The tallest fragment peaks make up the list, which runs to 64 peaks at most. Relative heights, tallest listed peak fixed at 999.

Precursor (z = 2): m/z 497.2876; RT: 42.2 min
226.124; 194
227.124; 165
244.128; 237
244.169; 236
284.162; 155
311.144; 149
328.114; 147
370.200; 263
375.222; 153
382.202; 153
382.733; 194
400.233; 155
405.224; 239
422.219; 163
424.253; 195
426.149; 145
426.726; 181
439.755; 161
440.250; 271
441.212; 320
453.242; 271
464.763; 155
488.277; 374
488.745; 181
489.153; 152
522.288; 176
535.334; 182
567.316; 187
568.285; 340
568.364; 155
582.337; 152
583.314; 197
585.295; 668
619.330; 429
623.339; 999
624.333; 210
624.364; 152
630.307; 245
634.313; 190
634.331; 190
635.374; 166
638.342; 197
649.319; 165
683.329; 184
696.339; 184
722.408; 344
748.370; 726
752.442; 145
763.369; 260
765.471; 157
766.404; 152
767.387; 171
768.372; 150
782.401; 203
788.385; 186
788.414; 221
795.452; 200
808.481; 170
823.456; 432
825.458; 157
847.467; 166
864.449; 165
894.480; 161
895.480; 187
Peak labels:
- 375.222: y3+
- 522.288: y4+
- 623.339: y5+
- 722.408: y6+
- 823.456: y7+
- 847.467: b8+
- 244.128: y2-H2O+
- 244.169: a3+
- 488.277: p-H2O++
Best match: GLTVTFIDK, confident, 99%
Formula: C46H76N10O14; Monoisotopic mass: 992.5542 Da; Precursor mass error: +6.4 ppm; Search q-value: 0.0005; Measured neutral mass: 992.561 Da; Residues whose order the peaks leave open: G1-L2, I7-D8

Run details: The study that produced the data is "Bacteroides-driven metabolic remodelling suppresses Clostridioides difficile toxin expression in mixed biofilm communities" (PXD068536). The sample analysed here came from Phocaeicola dorei CL02T00C15. Experimental condition: strain: CL02T00C15; medium: SAB+ broth. The proteins were cleaved with trypsin. The mass spectrometer was timsTOF Pro.